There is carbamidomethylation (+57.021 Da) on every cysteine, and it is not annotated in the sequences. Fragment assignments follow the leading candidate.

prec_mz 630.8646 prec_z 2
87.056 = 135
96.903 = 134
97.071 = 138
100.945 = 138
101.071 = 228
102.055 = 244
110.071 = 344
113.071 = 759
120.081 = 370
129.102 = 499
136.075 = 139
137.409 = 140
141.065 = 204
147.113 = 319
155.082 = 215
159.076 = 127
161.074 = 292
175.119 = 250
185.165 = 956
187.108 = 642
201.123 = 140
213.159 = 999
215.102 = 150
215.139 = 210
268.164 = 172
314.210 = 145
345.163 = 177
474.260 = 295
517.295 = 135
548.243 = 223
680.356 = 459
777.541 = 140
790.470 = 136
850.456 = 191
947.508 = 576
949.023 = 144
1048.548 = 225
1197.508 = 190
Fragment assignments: 147.113 = y1, 517.295 = y5, 680.356 = y6, 850.456 = y8, 947.508 = y9, 474.260 = y9++, 1048.548 = y10, 213.159 = b2, 314.210 = b3, 129.102 = y1-H2O, 185.165 = a2, 155.082 = internal-PG, 215.139 = internal-IT, 268.164 = internal-PGI, 102.055 = imm E, 136.075 = imm Y
Proposed sequence: VITPGIYGAIEK (prob. 99%)
Modified residues: none
Theoretical neutral mass: 1259.7125 Da
Mass error: +1.7 ppm
Bond coverage: 6 of 11
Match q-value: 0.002
Protein: Pyruvate kinase (pyk, E6MFV3)
Organism: Pseudoramibacter alactolyticus
Stretches of unproven order: V1-I2, G5-I6, G8-E11

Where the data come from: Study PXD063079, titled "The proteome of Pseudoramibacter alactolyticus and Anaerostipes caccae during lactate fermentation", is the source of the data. The study's record names Anaerostipes caccae and Pseudoramibacter alactolyticus. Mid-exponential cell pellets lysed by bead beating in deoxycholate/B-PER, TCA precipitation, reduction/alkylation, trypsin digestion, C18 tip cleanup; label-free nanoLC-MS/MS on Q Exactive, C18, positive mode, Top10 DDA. Conditions of this sample: material: cells; time: mid-exponential phase. Proteolytic enzyme: trypsin. Measured on Q Exactive (HCD).